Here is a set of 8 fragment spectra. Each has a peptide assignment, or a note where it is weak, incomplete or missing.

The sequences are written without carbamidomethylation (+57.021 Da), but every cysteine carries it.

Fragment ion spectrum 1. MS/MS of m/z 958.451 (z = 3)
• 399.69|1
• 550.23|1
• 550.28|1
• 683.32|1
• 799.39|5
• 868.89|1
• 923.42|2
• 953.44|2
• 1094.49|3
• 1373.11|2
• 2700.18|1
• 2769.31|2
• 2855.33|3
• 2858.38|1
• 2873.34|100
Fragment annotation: y10++ at 550.28, y14++ at 799.39, y24++ at 1373.11, precursor at 2873.34
Top candidate: KYESAYGTQFTPCQLLLDHANN[Deamidated]SSK
Match probability: 25%
Competing matches: KYESAYGTQFTPCQLLLDHAN[Deamidated]NSSK, probability 25%
These differ only in where the modification sits.
Measured neutral mass: 2872.331 Da

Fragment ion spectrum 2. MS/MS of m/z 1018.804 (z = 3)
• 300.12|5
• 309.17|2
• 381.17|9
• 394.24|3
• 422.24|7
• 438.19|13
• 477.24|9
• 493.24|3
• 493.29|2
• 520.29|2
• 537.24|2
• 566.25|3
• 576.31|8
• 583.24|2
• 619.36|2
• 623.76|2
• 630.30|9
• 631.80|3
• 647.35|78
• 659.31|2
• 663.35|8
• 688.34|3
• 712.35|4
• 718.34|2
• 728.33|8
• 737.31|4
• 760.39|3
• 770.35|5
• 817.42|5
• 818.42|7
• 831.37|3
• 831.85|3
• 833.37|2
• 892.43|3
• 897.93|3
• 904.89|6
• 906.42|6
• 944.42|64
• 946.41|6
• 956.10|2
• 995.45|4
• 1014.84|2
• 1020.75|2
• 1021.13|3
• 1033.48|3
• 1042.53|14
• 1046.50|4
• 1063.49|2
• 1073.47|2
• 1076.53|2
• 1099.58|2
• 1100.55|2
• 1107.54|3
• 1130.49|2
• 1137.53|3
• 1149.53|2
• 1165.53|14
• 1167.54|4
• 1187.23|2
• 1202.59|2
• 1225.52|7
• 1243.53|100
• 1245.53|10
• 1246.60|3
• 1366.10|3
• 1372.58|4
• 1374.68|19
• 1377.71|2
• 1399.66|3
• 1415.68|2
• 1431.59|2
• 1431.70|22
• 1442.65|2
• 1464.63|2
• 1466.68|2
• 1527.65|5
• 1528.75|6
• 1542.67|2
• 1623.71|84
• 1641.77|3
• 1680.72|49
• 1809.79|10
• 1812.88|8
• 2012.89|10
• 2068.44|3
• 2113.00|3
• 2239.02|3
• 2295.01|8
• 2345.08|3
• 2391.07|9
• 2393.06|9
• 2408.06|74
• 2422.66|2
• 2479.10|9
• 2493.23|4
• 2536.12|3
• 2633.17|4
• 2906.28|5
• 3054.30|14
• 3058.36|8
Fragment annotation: GEP[Oxidation] internal at 300.12, PPGE internal at 381.17, b5 at 422.24, PGPPGA internal at 477.24, PPGAP[Oxidation]G internal at 493.24, y11++ at 537.24, b7 at 576.31, PGEP[Oxidation]GE internal at 583.24, a8 at 619.36, y6 at 630.30, b8 at 647.35, b9 at 760.39, b10 at 817.42, y9 at 831.37, y18-H2O++ at 831.85, y19++ at 904.89, y10 at 944.42, b12 at 1042.53, y11 at 1073.47, y12 at 1130.49, y13-H2O at 1225.52, y13 at 1243.53, b14 at 1246.60, y14 at 1372.58, b15 at 1374.68, b16 at 1431.70, y31++ at 1442.65, b17 at 1528.75, y17 at 1623.71, y18 at 1680.72, y21 at 2012.89, y24 at 2295.01, y25 at 2408.06, y26 at 2479.10, y27 at 2536.12, y28 at 2633.17
Top candidate: GLPGPPGAP[Oxidation]GPQGFQGPPGEP[Oxidation]GEP[Oxidation]GGSGPM[Oxidation]GPR
Match probability: 45%
Competing matches: GLPGPPGAP[Oxidation]GPQGFQGPPGEP[Oxidation]GEP[Oxidation]GGSGP[Oxidation]MGPR, probability 15%; GLPGPPGAP[Oxidation]GPQGFQGPPGEP[Oxidation]GEP[Oxidation]GGSGPMGP[Oxidation]R, probability 15%
These differ only in where the modification sits.
Measured neutral mass: 3053.390 Da

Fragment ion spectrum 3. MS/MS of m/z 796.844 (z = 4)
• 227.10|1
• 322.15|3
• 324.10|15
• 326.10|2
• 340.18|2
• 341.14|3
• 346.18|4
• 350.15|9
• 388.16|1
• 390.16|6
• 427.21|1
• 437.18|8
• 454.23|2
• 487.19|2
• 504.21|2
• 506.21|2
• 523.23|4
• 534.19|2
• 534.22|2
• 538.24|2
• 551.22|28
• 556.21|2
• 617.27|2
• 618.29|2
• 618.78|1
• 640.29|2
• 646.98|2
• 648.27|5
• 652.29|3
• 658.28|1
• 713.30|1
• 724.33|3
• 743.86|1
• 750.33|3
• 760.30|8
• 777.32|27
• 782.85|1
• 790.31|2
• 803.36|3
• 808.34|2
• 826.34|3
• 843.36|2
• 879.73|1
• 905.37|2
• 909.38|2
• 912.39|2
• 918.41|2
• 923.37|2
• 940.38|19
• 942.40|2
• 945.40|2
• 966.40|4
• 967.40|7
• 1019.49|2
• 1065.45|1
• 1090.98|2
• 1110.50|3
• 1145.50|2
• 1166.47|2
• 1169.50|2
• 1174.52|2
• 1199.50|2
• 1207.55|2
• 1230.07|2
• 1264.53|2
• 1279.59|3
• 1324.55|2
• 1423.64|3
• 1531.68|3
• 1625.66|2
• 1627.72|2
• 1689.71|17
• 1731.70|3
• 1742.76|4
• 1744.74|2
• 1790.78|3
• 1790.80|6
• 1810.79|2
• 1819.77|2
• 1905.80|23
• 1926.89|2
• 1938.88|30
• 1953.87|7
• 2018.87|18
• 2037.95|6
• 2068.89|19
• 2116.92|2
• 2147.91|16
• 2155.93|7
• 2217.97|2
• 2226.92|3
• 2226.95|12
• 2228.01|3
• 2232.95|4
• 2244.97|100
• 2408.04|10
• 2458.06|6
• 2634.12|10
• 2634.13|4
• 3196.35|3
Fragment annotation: b2 at 324.10, PHN[Deamidated] internal at 350.15, CLN internal at 388.16, b3 at 437.18, LNPE internal at 454.23, NPEY internal at 504.21, a4 at 523.23, b4 at 551.22, b5 at 648.27, PTHNHH internal at 724.33, b6-NH3 at 760.30, b6 at 777.32, PHN[Deamidated]YYN internal at 790.31, y20+++ at 803.36, a7 at 912.39, b7-NH3 at 923.37, b7 at 940.38, y8 at 966.40, y18-H2O++ at 1065.45, b9 at 1166.47, y14 at 1689.71, y16 at 1905.80, y17 at 2018.87, y18 at 2147.91, y19-H2O at 2226.95, y19 at 2244.97, y20 at 2408.04, y22 at 2634.13
Top candidate: YCLNPEYPELSEPTHNHHPHN[Deamidated]YYNSA
Match probability: 45%
Competing matches: YCLNPEYPELSEPTHNHHPHNYYN[Deamidated]SA, probability 40%
These differ only in where the modification sits.
Protein: Calponin-1 (Cnn1, Q08091)
Taxon: Mus musculus
Measured neutral mass: 3183.347 Da

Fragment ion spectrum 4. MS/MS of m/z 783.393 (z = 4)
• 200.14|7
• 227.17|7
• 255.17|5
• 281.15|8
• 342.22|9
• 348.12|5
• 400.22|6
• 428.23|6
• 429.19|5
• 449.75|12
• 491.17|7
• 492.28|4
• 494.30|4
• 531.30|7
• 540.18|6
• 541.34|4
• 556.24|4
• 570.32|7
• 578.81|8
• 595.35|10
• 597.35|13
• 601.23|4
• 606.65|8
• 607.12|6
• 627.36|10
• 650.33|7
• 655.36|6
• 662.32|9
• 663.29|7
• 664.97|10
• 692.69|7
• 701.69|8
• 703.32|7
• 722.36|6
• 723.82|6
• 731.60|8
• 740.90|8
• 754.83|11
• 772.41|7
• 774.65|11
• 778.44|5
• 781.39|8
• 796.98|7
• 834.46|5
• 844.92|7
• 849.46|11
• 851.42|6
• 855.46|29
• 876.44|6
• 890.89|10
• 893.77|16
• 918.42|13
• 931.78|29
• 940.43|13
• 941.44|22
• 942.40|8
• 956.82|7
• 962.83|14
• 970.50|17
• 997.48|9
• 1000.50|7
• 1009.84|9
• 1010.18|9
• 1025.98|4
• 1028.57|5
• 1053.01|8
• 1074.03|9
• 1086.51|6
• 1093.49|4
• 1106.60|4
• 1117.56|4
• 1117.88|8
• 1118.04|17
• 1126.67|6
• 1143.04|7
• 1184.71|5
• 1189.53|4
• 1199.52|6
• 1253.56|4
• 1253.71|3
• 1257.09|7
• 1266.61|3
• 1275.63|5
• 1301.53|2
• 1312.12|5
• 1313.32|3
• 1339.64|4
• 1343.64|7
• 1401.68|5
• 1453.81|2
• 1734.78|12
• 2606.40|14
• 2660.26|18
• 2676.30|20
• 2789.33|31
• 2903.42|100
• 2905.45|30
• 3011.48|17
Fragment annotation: y7++ at 428.23, y4 at 494.30, b10++ at 570.32, y5 at 595.35, y13++ at 754.83, y7 at 855.46, y8 at 970.50, y19++ at 1053.01, y24-NH3 at 2660.26, y26 at 2903.42
Top candidate: NIILEEGKEILVGDVGQTVDDPYTTFVK + a calcium ion in place of two protons (+37.947 Da) (site open)
Match probability: 40%
Competing matches: none
Measured neutral mass: 3129.543 Da

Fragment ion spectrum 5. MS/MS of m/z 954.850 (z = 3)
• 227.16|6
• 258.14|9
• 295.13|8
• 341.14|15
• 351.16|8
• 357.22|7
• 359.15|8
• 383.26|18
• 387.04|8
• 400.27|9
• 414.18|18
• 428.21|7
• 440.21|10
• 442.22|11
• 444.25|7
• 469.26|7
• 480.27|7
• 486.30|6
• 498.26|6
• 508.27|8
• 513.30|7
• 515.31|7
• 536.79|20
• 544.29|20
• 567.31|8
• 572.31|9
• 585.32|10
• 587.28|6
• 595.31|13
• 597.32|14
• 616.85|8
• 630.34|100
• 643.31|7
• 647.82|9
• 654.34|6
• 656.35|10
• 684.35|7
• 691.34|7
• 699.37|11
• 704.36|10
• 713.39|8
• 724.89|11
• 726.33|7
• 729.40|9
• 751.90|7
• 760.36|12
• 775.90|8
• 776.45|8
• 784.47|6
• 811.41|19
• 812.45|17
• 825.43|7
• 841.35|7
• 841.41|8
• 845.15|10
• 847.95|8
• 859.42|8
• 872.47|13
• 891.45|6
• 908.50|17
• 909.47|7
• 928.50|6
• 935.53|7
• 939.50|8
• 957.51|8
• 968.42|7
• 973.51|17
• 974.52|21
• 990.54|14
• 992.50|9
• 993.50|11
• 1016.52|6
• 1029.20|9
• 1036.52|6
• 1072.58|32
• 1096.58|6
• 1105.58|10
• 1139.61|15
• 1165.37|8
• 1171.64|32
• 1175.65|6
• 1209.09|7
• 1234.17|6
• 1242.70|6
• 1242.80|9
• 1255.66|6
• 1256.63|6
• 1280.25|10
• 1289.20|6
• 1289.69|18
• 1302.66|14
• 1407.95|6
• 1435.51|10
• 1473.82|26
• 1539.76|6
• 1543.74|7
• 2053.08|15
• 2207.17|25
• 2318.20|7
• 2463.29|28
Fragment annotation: no ion series assigned
Top candidate: no reliable match
Measured neutral mass: 2861.528 Da

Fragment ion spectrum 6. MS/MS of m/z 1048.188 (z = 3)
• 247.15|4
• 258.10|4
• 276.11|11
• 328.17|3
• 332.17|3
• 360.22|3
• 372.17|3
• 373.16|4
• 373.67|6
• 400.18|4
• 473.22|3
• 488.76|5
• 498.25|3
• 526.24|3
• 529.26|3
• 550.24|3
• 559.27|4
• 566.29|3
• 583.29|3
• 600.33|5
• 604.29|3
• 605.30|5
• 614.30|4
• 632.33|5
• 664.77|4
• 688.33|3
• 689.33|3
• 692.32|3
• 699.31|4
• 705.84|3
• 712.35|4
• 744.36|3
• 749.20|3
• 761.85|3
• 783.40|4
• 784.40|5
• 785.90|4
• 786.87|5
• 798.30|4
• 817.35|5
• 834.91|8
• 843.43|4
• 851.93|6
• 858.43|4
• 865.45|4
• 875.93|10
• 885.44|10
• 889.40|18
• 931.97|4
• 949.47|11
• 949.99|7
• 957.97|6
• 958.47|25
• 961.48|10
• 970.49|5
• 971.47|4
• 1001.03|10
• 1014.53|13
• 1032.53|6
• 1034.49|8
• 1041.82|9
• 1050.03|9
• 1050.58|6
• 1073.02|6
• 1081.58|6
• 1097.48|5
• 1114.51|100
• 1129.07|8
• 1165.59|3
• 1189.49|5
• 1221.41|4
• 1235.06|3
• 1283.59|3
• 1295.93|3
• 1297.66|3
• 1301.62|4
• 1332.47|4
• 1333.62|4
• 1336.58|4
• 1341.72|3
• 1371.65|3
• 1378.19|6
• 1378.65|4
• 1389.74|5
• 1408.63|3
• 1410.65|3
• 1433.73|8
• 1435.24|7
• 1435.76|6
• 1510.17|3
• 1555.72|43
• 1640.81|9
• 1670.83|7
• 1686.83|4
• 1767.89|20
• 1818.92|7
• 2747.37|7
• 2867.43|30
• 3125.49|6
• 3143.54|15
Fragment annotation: y2-H2O at 258.10, b3-H2O at 332.17, y3-NH3 at 372.17, PQPDK internal at 566.29, y10-H2O++ at 605.30, y10++ at 614.30, b6 at 712.35, b7 at 783.40, b7 isotope at 784.40, b15++ at 834.91, b16-NH3++ at 875.93, y7 at 889.40, b17-NH3++ at 949.47, b17++ at 957.97, b17++ isotope at 958.47, y16-H2O++ at 971.47, b18++ at 1014.53, b10 at 1081.58, y9-NH3 at 1097.48, y9 at 1114.51, b11-NH3 at 1165.59, b25++ at 1433.73, b14 at 1555.72, b16 at 1767.89
Top candidate: FTTFSKAQGLTEEDIVFLPQPDKCIQE selected as M+1
Match probability: 90%
Competing matches: none
Bond coverage: 10 of 26
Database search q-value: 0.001
Protein: Prostaglandin-H2 D-isomerase (Ptgds, O09114)
Taxon: Mus musculus
Measured neutral mass: 3141.542 Da (M+1 peak)

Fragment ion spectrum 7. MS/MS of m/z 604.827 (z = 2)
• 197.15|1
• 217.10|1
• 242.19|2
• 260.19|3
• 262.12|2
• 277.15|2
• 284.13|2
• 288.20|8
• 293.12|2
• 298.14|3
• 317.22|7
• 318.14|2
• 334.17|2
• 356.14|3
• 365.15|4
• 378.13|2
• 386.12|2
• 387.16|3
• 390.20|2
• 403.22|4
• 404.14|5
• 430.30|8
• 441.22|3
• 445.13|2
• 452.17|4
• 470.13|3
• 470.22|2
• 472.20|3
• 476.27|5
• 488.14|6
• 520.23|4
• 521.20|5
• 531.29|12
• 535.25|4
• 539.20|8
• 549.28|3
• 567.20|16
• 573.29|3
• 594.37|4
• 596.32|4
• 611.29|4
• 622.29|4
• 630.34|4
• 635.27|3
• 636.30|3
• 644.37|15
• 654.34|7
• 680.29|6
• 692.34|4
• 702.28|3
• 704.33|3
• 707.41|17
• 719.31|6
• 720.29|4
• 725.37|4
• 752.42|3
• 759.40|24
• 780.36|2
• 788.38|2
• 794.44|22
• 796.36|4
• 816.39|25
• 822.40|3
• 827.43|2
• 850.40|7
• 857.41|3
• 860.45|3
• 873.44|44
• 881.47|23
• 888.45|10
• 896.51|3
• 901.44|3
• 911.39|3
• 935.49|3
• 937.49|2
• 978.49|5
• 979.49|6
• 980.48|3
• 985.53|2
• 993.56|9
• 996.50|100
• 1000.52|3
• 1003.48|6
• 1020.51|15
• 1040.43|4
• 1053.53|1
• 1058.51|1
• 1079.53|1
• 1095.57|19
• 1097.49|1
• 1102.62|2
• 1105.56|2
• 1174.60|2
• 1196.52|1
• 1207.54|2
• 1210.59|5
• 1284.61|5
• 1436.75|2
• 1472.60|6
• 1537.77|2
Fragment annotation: y2-H2O at 242.19, y2 at 260.19, y3 at 317.22, SNY internal at 365.15, DSSN internal at 404.14, y4 at 430.30, precursor-NH3++ at 596.32, y6 at 707.41, y7 at 794.44, y8 at 881.47, y9-H2O at 978.49, y9-H2O isotope at 979.49, y9 at 996.50, y10 at 1095.57
Top candidate: LVDSSNYLGIK
Match probability: 99%
Competing matches: none
Bond coverage: 8 of 10
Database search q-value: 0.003
Protein: Collagen alpha-5(VI) chain (Col6a5, A6H584)
Taxon: Mus musculus
Measured neutral mass: 1207.639 Da

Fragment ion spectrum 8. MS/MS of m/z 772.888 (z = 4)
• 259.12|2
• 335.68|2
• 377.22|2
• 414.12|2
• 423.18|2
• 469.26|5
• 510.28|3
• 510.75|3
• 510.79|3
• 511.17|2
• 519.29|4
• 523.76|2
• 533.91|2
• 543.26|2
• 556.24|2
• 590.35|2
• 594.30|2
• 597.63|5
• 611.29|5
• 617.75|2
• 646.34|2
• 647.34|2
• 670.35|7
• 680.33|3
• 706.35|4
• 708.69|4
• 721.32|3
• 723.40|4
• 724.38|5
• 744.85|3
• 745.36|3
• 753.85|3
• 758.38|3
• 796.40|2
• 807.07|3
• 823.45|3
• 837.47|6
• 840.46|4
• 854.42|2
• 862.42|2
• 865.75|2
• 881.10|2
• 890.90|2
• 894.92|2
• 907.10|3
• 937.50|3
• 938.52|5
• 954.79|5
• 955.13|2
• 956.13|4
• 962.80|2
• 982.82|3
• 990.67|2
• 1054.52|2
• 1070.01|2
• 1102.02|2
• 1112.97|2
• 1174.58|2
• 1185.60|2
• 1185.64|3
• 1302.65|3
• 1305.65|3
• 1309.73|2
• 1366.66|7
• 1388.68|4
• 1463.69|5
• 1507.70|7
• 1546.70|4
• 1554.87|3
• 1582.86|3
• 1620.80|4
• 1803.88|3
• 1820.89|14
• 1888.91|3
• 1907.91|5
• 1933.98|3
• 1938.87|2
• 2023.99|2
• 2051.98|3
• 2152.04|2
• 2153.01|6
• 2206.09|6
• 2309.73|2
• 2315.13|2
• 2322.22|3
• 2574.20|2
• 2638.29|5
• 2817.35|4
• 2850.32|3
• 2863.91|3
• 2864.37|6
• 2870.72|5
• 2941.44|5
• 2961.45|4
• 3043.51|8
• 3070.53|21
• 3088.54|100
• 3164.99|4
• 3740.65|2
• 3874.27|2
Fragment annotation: y6++ at 335.68, y9++ at 469.26, b9++ at 519.29, b5 at 611.29, y6 at 670.35, b13++ at 723.40, b6 at 724.38, y14-H2O++ at 744.85, y14++ at 753.85, b22+++ at 807.07, b7 at 837.47, y8 at 840.46, y16++ at 890.90, y9 at 937.50, y26+++ at 954.79, y22-NH3++ at 1174.58, y11 at 1185.64, b14 at 1582.86, y18 at 1938.87, y19 at 2051.98, b19 at 2152.04, y20 at 2153.01, y24 at 2638.29, precursor at 3088.54
Top candidate: LLSHCLLVTLASHHPADFTPAVHASLDK plus a calcium ion in place of two protons (+37.947 Da), site not determined
Match probability: 90%
Competing matches: none
Measured neutral mass: 3087.523 Da

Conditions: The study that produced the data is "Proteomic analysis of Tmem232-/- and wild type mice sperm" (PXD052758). Taxonomy: Mus musculus. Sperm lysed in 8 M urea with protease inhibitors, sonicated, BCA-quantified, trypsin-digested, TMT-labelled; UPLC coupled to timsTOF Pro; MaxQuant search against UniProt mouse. enzyme=trypsin. Recorded on timsTOF Pro. These are deconvoluted peaks, so an ion of higher charge, the precursor included, can appear at its 1+ m/z.